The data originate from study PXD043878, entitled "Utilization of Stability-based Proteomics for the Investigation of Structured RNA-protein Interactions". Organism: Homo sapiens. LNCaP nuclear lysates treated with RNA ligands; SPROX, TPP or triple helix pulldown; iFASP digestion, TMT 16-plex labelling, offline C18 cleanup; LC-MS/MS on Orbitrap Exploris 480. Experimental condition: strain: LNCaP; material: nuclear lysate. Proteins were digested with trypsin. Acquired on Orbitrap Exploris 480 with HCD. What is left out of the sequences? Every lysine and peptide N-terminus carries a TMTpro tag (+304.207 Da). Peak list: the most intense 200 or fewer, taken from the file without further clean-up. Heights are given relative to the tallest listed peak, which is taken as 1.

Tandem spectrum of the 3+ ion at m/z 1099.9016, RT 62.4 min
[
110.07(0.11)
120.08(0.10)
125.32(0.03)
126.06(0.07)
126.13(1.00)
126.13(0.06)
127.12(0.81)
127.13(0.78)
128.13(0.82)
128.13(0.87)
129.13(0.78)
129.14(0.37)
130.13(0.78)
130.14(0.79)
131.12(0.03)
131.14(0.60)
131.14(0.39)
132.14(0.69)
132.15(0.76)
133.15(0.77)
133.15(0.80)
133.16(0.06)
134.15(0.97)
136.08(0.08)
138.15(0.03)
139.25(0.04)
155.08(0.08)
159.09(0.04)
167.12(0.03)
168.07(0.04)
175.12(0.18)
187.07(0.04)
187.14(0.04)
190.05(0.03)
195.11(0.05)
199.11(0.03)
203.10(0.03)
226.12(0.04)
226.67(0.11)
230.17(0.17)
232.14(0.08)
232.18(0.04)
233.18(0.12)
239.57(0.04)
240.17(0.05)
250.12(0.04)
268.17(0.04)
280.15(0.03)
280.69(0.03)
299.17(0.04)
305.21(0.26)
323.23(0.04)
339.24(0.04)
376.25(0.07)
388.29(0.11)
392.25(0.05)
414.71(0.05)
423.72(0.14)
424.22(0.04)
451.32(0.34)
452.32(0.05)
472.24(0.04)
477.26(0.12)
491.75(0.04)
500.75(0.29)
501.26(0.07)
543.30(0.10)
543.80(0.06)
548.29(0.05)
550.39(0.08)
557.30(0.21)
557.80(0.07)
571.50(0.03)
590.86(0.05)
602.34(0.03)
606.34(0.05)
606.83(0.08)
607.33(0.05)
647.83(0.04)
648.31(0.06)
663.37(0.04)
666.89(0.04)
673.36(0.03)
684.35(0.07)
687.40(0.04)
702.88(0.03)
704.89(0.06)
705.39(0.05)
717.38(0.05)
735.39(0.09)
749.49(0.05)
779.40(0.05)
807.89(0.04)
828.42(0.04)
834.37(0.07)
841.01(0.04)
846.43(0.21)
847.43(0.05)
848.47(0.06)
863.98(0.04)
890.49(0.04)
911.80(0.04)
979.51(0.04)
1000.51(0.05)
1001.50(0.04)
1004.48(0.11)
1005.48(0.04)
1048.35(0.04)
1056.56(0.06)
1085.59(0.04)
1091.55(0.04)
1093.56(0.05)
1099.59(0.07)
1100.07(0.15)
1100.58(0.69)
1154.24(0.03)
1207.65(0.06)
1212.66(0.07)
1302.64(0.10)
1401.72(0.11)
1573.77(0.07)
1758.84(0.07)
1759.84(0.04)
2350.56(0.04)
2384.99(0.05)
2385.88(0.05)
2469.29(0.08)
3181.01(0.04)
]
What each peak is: 110.07 is imm H | 126.13 is reporter | 126.13 is reporter | 127.12 is reporter | 127.13 is reporter | 128.13 is reporter | 128.13 is reporter | 129.13 is reporter | 129.14 is reporter | 130.13 is reporter | 130.14 is reporter | 131.14 is reporter | 131.14 is reporter | 132.14 is reporter | 132.15 is reporter | 133.15 is reporter | 133.15 is reporter | 133.16 is reporter | 134.15 is reporter | 175.12 is y1 | 268.17 is internal-PGL | 299.17 is internal-LGQ | 305.21 is cleaved tag | 392.25 is b1 | 414.71 is b5-H2O^2 | 423.72 is b5^2 | 424.22 is b5^2 iso1 | 472.24 is b6^2 | 491.75 is b7-H2O^2 | 500.75 is b7^2 | 501.26 is b7^2 iso1 | 548.29 is b8-H2O^2 | 557.30 is b8^2 | 557.80 is b8^2 iso1 | 606.83 is b9^2 | 607.33 is b9^2 iso1 | 648.31 is y5 | 663.37 is b10^2 | 704.89 is b11-H2O^2 | 717.38 is b4 | 828.42 is b5-H2O | 834.37 is y7 | 846.43 is b5 | 847.43 is b5 iso1 | 1000.51 is b7 | 1004.48 is y9 | 1005.48 is y9 iso1 | 1212.66 is b9 | 1302.64 is y12 | 1401.72 is y13 | 1573.77 is y15 | 1758.84 is y17 | 1759.84 is y17 iso1
Top hit: SHSTEPGLVLTLGQGDVGQLGLGENVMER
Chance of being right: 0.99
Mods: only the fixed ones; Chemical formula: C134[13C]7H234N38[15N]2O48S; Precursor mass error: -5.0 ppm; Share of listed intensity explained: 75%; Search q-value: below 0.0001; Species: Homo sapiens